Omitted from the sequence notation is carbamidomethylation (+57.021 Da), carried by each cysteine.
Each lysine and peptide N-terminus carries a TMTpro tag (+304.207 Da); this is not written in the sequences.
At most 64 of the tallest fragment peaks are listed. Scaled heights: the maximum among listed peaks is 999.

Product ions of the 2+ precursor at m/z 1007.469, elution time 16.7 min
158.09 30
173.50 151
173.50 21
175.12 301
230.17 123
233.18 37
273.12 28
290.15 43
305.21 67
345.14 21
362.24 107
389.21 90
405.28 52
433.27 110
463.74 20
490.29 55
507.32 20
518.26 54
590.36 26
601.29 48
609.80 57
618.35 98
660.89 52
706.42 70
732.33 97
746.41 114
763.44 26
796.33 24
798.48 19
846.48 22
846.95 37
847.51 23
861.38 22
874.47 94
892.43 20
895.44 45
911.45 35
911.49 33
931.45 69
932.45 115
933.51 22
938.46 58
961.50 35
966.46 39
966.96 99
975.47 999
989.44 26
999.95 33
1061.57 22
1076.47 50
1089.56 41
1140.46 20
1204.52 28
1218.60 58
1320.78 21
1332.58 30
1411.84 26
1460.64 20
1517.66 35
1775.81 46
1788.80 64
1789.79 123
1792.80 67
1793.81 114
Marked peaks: 975.47 is prec-CH4SO^2 | 175.12 is y_1 | 746.41 is b_5 | 433.27 is b_2 | 362.24 is b_1 | 618.35 is b_4 | 732.33 is y_6-CH4SO | 874.47 is b_6 | 389.21 is y_3 | 305.21 is cleaved tag | 1218.60 is b_9 | 490.29 is b_3 | 518.26 is y_4 | 405.28 is a_2 | 1076.47 is y_9-CH4SO | 1775.81 is b_14-CH4SO | 290.15 is y_2 | 1089.56 is b_8 | 961.50 is b_7 | 1517.66 is y_13-CH4SO | 1332.58 is y_11-CH4SO | 158.09 is y_1-NH3 | 273.12 is y_2-NH3 | 1204.52 is y_10-CH4SO | 989.44 is y_8-CH4SO | 590.36 is a_4 | 796.33 is y_6 | 861.38 is y_7-CH4SO | 846.48 is a_6 | 933.51 is a_7 | 1061.57 is a_8 | 345.14 is int SQE | 1140.46 is y_9 | 1460.64 is y_12-CH4SO
Rank 1: GAGQQQSQEM[Oxidation]MEVDR [0.50] or GAGQQQSQEMM[Oxidation]EVDR [0.45]
These differ only in where the modification sits.
From protein: Protein phosphatase 1 regulatory subunit 7 (Ppp1r7, Q5HZV9) | Location: 6-20 | Protein's organism: Rattus norvegicus

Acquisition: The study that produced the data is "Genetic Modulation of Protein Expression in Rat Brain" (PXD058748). Origin (species): Rattus norvegicus. Protease for the digest: trypsin. Measured on Orbitrap Fusion (HCD).